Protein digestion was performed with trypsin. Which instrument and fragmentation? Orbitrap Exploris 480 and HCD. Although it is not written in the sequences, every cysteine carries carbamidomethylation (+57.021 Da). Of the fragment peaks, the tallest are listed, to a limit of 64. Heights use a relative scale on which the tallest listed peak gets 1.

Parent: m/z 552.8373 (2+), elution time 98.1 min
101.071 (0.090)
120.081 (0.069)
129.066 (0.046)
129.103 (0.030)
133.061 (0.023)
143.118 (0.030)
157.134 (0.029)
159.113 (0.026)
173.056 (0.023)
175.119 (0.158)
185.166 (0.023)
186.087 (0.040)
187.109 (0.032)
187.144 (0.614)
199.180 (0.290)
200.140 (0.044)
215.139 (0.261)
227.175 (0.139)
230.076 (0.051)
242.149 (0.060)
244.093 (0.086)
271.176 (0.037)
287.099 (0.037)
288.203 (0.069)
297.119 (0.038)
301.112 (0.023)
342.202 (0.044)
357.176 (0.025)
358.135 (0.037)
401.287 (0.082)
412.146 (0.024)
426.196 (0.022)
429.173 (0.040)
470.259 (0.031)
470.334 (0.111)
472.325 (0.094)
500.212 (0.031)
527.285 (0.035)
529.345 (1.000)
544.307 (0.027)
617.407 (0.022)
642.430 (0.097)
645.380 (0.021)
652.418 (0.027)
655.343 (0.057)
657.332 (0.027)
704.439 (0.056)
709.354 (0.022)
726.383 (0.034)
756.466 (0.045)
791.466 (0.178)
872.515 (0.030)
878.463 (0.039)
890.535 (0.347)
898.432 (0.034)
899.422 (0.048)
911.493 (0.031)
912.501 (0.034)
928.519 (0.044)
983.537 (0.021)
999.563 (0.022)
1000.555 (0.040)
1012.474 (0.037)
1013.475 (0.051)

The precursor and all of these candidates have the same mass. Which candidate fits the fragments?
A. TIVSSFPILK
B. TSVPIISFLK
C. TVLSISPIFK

Candidate A: TIVSSFPILK.

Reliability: almost certain
Fragment annotation: 470.334 y4 | 617.407 y5 | 704.439 y6 | 791.466 y7 | 890.535 y8 | 215.139 b2 | 129.103 y1-H2O | 872.515 y8-H2O | 470.259 b5-H2O | 187.144 a2 | 120.081 imm. F
Apparently also in the isolation window: LLDQGQAGDNIGALIR, 3+, precursor 551.97. Ions: 175.119 y1 | 227.175 b2 | 288.203 y2 | 342.202 b3 | 401.287 y3 | 472.325 y4 | 527.285 b5 | 529.345 y5 | 642.430 y6 | 655.343 b6 | 726.383 b7 | 898.432 b9 | 928.519 y9 | 999.563 y10 | 1012.474 b10